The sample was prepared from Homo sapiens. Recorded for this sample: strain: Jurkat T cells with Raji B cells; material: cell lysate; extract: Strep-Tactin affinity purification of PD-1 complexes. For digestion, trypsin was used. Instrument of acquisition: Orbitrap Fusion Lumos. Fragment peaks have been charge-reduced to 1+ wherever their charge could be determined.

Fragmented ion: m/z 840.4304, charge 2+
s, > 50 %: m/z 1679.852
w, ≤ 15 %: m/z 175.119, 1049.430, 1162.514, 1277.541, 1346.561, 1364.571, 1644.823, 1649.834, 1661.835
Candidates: no reliable match